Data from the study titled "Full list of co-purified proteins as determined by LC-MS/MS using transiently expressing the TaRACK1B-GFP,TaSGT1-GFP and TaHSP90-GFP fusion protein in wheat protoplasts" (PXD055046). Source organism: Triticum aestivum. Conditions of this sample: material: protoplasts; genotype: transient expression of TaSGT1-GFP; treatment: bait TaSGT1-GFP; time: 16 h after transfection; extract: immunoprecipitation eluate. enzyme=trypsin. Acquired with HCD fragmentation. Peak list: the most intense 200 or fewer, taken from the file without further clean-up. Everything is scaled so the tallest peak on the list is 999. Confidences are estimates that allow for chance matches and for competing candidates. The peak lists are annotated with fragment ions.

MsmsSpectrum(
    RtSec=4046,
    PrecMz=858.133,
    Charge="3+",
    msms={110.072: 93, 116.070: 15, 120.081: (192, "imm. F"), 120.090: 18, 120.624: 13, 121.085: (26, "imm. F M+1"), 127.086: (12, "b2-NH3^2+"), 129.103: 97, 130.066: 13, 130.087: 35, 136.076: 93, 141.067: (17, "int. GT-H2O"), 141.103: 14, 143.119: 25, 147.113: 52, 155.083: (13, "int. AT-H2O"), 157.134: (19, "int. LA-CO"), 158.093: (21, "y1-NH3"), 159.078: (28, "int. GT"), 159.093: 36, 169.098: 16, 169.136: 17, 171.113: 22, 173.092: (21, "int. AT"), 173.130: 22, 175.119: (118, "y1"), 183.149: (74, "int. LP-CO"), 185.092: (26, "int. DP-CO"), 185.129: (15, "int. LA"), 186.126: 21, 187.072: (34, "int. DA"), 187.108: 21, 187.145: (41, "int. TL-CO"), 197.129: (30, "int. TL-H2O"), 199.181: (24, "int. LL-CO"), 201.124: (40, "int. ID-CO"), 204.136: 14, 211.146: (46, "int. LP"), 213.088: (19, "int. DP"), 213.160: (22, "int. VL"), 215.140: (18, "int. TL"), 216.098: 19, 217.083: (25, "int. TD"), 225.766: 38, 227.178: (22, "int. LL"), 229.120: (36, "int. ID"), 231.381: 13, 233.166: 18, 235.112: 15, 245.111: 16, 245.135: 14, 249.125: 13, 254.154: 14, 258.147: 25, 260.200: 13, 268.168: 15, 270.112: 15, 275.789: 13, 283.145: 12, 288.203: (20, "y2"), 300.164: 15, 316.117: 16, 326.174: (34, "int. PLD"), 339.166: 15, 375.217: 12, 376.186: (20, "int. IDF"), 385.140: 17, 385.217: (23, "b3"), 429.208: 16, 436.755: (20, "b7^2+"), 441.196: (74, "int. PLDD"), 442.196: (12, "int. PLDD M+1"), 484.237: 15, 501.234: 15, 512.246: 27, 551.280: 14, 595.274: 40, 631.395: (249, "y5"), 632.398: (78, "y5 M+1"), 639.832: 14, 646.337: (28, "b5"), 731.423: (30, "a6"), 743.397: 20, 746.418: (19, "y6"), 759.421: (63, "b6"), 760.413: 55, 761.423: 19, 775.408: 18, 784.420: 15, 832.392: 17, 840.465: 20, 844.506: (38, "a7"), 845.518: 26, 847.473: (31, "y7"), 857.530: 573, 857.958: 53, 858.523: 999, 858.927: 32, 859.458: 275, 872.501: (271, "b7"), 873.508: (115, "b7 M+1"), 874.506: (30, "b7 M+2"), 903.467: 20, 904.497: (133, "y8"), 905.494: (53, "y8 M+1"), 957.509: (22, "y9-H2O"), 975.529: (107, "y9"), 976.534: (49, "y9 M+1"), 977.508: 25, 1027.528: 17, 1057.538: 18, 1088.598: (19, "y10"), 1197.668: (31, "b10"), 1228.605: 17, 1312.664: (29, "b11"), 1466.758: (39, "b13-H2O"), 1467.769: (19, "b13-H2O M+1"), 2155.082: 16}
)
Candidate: RIDFNLLPLDDATLAGTDPFVLR
Est. probability: 99%
Close rivals: n/a
Modified residues: none | Theoretical neutral mass: 2571.3697 Da | Explained intensity: 44% | Order taken from the database: R1-D3, F4-N5, P8-D10, A12-T13, P19-V21